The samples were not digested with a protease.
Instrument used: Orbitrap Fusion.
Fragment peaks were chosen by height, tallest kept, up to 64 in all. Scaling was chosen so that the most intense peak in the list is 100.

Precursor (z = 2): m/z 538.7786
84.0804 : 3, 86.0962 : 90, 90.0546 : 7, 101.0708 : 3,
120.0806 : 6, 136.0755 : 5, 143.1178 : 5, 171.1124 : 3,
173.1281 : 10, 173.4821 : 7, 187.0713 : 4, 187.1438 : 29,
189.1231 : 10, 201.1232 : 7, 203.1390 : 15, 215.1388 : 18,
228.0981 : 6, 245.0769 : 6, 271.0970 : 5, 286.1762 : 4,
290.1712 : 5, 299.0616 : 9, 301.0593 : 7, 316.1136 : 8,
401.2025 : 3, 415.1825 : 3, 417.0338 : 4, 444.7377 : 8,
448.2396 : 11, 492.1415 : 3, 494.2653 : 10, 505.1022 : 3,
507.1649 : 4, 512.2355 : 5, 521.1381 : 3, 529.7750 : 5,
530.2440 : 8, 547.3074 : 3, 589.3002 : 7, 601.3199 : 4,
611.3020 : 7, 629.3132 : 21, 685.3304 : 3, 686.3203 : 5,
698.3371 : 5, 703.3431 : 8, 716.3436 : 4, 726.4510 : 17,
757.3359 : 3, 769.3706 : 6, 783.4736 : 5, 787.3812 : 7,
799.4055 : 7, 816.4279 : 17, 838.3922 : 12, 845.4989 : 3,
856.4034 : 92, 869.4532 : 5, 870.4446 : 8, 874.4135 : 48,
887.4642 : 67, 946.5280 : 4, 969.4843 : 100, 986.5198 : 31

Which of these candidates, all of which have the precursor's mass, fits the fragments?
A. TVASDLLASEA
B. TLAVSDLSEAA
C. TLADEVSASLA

C
Matched b and y ions: 2 for A, 3 for B and 13 for C.

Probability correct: 0.99
Fragment assignments: 86.10 [Imm-L/I], 90.05 [y1], 173.13 [int(SL-CO)], 187.07 [int(AD)], 187.14 [a2], 201.12 [int(SL)], 203.14 [y2], 215.14 [b2], 245.08 [int(DE)], 286.18 [b3], 290.17 [y3], 316.11 [int(ADE)], 401.20 [b4], 415.18 [int(ADEV)], 448.24 [y5], 512.24 [b5-H2O], 529.78 [parent-H2O^2+], 530.24 [b5], 547.31 [y6], 601.32 [a6], 611.30 [b6-H2O], 629.31 [b6], 698.34 [b7-H2O], 716.34 [b7], 769.37 [b8-H2O], 787.38 [b8], 856.40 [b9-H2O], 874.41 [b9], 969.48 [b10-H2O]
Probable second peptide in the scan: TLM[Oxidation]NLGGLAVA [z=2] - 189.12 [y2], 589.30 [b5], 703.34 [b7], 816.43 [b8], 887.46 [b9]